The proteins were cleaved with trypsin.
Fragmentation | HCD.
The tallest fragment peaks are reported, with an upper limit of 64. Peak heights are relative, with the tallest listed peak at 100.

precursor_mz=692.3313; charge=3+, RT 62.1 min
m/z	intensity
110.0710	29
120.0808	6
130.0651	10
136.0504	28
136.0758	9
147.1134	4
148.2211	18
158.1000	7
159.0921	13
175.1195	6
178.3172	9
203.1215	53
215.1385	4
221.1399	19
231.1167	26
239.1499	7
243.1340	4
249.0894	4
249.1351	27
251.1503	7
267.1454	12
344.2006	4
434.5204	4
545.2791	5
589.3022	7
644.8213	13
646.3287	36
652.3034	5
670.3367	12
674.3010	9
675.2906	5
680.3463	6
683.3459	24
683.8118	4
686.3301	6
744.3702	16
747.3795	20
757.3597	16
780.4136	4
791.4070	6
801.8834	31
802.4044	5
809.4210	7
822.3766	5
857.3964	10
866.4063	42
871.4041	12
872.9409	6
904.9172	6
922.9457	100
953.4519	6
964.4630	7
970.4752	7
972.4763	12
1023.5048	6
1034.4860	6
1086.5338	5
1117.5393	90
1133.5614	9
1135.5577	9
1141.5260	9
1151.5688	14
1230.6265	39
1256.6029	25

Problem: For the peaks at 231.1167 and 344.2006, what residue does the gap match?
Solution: With a residue mass of 113.0841, leucine or isoleucine (L/I) matches the gap of 113.0839.

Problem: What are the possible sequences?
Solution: MVLEDGAAHQVDSSELAFR (prob. 99%)

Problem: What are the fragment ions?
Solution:
* 922.9457 = y17++
* 203.1215 = a2
* 866.4063 = y16++
* 801.8834 = y15++
* 110.0710 = H immonium
* 231.1167 = b2
* 744.3702 = y14++
* 1151.5688 = b11
* 644.8213 = y11++
* 972.4763 = y18++
* 857.3964 = y16-H2O++
* 1133.5614 = b11-H2O
* 809.4210 = y7
* 1034.4860 = b10-H2O
* 120.0808 = F immonium
* 686.3301 = precursor-H2O+++
* 791.4070 = y7-H2O
* 1023.5048 = y9
* 175.1195 = y1
* 680.3463 = y12++
* 344.2006 = b3
* 215.1385 = internal LE-CO
* 243.1340 = internal LE

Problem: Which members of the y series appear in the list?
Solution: y1, y7, y9, y11, y12, y14, y15, y16, y17 and y18.